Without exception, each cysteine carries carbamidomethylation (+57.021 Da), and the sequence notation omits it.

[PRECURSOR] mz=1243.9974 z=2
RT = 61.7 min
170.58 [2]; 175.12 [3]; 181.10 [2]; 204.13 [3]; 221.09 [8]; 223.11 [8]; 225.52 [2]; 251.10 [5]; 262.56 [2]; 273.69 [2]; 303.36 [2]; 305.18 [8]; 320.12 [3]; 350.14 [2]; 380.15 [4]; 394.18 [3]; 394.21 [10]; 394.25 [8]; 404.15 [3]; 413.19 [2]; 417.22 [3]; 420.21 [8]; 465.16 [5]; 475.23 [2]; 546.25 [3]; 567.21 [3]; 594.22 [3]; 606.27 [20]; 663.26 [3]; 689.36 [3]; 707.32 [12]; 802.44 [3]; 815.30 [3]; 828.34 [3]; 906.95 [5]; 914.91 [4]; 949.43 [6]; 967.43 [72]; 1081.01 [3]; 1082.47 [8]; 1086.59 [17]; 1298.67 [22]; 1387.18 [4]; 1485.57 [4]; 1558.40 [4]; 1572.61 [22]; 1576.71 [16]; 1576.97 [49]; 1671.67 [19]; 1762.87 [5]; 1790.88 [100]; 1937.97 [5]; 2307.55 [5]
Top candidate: YGEDFGFVSENCDPYTGEDTGK
Certainty: 0.99
Modifications: only the fixed ones | Chemical formula: C107H147N25O42S | Mass error: -2.2 ppm | Cleavages seen: 13 of 21 | From protein: Dipeptidyl peptidase 1 (G4VG42) | Location: 300-321 | Species: Schistosoma mansoni
Interpreted peaks: y2 204.13, b2 221.09, y3 305.18, DFG internal 320.12, b3 350.14, y4 420.21, b4 465.16, b5-H2O 594.22, y6 606.27, PYTGED internal 663.26, y7 707.32, y9-H2O 949.43, y9 967.43, y10 1082.47, y13 1485.57, y14 1572.61, y15 1671.67

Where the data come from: Sampled organism(s): Schistosoma mansoni. Recorded for this sample: material: esophageal fragment of adult worm; time: adult, 45 days after mouse infection. The digest was prepared with trypsin. Acquisition was done on Q Exactive HF.